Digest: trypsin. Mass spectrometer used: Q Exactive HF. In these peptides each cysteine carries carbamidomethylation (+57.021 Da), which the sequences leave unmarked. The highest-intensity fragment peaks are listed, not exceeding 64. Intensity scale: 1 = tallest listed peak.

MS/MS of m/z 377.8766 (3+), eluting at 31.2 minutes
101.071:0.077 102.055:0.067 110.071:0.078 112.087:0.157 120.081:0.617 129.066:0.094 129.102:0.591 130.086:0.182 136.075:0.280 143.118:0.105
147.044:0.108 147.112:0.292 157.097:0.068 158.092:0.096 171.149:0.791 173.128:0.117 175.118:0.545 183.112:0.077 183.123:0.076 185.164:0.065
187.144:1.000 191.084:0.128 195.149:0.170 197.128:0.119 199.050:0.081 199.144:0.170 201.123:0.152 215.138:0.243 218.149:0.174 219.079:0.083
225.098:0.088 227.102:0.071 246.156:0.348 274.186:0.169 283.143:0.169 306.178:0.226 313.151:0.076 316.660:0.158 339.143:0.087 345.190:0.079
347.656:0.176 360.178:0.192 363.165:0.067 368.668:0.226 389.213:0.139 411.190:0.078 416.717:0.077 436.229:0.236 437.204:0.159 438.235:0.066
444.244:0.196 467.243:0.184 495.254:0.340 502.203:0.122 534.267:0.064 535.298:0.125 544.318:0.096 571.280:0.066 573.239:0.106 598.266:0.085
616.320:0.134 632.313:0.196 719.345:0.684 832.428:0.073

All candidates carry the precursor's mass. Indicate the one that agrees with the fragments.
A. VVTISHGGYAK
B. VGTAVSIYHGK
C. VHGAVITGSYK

A fits best. b and y ions with a match: 12 for A, 2 for B and 1 for C.

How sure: very strong
Marked peaks: 147.112 y1; 218.149 y2; 438.235 y4; 495.254 y5; 632.313 y6; 316.660 y6²⁺; 719.345 y7; 360.178 y7²⁺; 832.428 y8; 416.717 y8²⁺; 467.243 y9²⁺; 199.144 b2; 129.102 y1-H2O; 130.086 y1-NH3; 201.123 y2-NH3; 171.149 a2; 339.143 int(SHGG); 110.071 immonium H; 136.075 immonium Y